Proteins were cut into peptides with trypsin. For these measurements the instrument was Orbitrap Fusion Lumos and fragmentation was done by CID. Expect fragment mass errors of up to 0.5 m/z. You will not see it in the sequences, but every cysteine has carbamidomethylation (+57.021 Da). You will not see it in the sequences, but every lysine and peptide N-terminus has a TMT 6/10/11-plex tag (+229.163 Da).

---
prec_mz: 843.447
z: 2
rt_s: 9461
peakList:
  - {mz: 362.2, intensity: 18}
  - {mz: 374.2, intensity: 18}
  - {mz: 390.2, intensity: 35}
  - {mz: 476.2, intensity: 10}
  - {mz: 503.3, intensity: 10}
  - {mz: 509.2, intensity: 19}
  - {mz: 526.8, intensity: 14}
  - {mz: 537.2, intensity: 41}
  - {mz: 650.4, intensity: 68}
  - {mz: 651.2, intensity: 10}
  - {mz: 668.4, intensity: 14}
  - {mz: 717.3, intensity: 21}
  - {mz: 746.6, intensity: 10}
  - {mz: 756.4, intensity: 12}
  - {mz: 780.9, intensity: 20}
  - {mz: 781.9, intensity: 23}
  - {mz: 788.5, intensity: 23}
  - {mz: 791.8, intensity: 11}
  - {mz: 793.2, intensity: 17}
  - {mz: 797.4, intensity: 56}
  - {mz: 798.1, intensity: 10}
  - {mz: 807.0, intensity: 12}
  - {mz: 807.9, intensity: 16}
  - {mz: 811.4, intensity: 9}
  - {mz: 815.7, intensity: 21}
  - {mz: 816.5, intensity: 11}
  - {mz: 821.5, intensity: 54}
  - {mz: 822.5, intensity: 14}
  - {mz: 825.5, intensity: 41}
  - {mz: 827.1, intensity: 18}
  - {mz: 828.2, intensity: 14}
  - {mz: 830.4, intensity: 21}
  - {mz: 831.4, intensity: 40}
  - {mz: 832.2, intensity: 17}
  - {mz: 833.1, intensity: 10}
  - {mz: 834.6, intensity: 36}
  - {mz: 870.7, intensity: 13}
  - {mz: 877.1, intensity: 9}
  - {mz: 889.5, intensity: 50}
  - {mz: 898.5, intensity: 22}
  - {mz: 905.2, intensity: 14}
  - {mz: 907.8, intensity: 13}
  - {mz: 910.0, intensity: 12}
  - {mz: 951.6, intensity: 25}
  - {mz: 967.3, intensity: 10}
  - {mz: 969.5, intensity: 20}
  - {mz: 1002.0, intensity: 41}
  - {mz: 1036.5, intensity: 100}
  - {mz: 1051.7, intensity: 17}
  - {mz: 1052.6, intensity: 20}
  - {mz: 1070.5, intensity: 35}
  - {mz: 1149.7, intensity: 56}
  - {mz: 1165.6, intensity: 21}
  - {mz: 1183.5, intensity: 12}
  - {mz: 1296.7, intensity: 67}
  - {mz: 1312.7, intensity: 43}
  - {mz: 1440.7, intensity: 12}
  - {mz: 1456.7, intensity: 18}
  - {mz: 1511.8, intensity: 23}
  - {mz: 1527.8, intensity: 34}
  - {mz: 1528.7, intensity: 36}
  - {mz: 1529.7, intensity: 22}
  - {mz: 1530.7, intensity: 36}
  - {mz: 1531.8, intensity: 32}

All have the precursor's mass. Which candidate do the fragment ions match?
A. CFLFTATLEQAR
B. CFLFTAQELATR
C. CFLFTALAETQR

Option A. The counts of b and y ions that match are 19 for A, 13 for B and 13 for C.

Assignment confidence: 99%
Fragment assignments: 362.2 (a1) | 374.2 (y3) | 390.2 (b1) | 503.3 (y4) | 509.2 (a2) | 537.2 (b2) | 650.4 (b3) | 651.2 (b3+i) | 717.3 (y6) | 788.5 (y7) | 797.4 (b4) | 834.6 (parent-H2O(2+)) | 889.5 (y8) | 898.5 (b5) | 951.6 (b6-H2O) | 969.5 (b6) | 1036.5 (y9) | 1052.6 (b7-H2O) | 1070.5 (b7) | 1149.7 (y10) | 1165.6 (b8-H2O) | 1183.5 (b8) | 1296.7 (y11) | 1312.7 (b9) | 1440.7 (b10) | 1511.8 (b11)